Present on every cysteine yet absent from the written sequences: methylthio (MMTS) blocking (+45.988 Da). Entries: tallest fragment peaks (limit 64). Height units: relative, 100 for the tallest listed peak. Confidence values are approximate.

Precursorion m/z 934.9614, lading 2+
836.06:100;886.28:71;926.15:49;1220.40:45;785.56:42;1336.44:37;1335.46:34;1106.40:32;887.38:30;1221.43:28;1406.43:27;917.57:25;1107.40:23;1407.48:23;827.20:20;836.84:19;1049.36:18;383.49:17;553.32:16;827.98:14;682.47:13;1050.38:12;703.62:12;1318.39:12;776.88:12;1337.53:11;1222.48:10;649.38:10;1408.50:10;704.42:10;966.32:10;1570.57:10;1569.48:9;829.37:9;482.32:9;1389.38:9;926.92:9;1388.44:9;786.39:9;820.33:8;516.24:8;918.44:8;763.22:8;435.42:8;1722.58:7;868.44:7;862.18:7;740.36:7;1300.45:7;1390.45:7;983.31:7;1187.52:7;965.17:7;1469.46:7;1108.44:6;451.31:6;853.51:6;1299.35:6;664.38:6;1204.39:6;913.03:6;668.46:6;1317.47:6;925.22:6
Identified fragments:
  482.32 y(4)+
  553.32 y(5)+
  682.47 y(6)+
  829.37 y(7)+
  886.28 y(8)+
  1049.36 y(9)+
  1106.40 y(10)+
  1220.40 y(11)+
  1335.46 y(12)+
  668.46 y(12)++
  1406.43 y(13)+
  703.62 y(13)++
  1569.48 y(14)+
  785.56 y(14)++
  836.06 y(15)++
  649.38 b(6)+
  763.22 b(7)+
  820.33 b(8)+
  983.31 b(9)+
  1187.52 b(11)+
  1722.58 b(16)+
  664.38 y(6)-H2O+
  868.44 y(8)-H2O+
  1317.47 y(12)-H2O+
  1318.39 y(12)-NH3+
  1388.44 y(13)-H2O+
  1389.38 y(13)-NH3+
  965.17 b(9)-H2O+
  966.32 b(9)-NH3+
  1299.35 b(12)-NH3+
  1469.46 b(14)-NH3+
  926.15 parent-H2O++
  887.38 y(8)+ 13C
  1050.38 y(9)+ 13C
  1107.40 y(10)+ 13C
  1221.43 y(11)+ 13C
  1390.45 y(13)-NH3+ 13C
  1407.48 y(13)+ 13C
  1570.57 y(14)+ 13C
First choice: VVTYADNGYGFEAVVHK
Probability correct: 99%
Mods: none | Calculated mass: 1867.9105 Da | Error: -1.2 ppm | Share of listed intensity explained: 73% | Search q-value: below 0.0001 | Order not fixed by the main ion series: V14-H16

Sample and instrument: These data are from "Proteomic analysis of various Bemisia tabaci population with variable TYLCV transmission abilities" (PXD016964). The analysed material came from Bemisia tabaci. Sample conditions: material: whole adult insects; medium: cotton seedlings. The protease here was trypsin. Analysis was carried out on LTQ Orbitrap Velos. Fragment tolerance: 0.5 m/z.